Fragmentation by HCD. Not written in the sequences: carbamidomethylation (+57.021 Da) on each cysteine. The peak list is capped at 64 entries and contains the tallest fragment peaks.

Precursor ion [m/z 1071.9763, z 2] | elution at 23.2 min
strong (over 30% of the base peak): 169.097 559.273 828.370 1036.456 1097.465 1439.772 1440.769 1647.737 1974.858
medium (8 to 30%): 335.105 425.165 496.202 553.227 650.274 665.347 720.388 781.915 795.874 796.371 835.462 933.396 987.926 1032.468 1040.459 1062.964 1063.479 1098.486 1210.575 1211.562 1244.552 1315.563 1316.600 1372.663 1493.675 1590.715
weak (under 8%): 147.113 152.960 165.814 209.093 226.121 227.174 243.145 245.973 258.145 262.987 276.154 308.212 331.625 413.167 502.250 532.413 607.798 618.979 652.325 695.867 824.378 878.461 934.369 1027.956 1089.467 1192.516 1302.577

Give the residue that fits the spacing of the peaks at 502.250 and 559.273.
It works out to 57.023, which fits glycine (G) (residue mass 57.021).

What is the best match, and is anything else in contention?
APPDDGPPGELGPDGPDGPEEK
Estimated probability: 0.99

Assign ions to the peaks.
828.370 is y8; 559.273 is y5; 1036.456 is y21++; 1647.737 is y17; 1097.465 is y11; 169.097 is b2; 1974.858 is y20; 496.202 is b5; 1315.563 is b14; 553.227 is b6; 1062.964 is p-H2O++; 1590.715 is y16; 1493.675 is y15; 1040.459 is y10; 987.926 is y20++; 1210.575 is y12; 425.165 is internal PPDD; 1063.479 is p-NH3++; 795.874 is y16++; 650.274 is b7; 933.396 is b10; 824.378 is y17++; 1027.956 is y21-NH3++; 276.154 is y2; 502.250 is y4; 413.167 is internal GPEE; 258.145 is y2-H2O; 147.113 is y1

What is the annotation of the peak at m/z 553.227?
The annotation at m/z 553.227 is b6, which stands for the first 6 residues (APPDDG), charge 1+.

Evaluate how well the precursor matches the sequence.
Calculated m/z: 1071.9767; error: -0.4 ppm.

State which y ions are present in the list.
y1, y2, y4, y5, y8, y10, y11, y12, y15, y16, y17, y20 and y21.